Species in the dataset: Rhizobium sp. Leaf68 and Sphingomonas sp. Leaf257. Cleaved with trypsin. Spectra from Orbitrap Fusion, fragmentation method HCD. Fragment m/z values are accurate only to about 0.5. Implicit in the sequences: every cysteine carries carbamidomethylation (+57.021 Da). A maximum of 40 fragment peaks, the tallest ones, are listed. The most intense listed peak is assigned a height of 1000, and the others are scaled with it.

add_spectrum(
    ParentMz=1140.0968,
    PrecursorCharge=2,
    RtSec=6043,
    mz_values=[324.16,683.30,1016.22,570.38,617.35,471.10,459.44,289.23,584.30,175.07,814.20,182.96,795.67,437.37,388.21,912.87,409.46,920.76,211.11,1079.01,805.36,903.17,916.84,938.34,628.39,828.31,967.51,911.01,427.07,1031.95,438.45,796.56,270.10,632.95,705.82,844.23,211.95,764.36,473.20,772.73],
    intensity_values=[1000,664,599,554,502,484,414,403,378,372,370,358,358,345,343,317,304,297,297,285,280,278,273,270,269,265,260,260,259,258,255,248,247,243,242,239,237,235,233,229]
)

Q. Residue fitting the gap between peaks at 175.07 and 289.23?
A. The gap equals 114.16 and corresponds to asparagine (N), which has a residue mass of 114.04.

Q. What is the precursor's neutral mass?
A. 2278.179 Da; that is (m/z − 1.00728) times 2.

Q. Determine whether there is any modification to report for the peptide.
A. Modified: yes (oxidation on M14).

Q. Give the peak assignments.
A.
y1 +R 175.07
y2 +N 289.23
y3 +V 388.21
y4 +A 459.44
y6 +GT 617.35
y7 +M(ox) 764.36
b2 +LP 211.11
b3 +I 324.16
b4 +I 437.37
b5 +F 584.30
b6 +V 683.30

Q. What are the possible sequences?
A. LPIIFVIENNQYAM(ox)GTAVNR
Assignment confidence: secure, 99%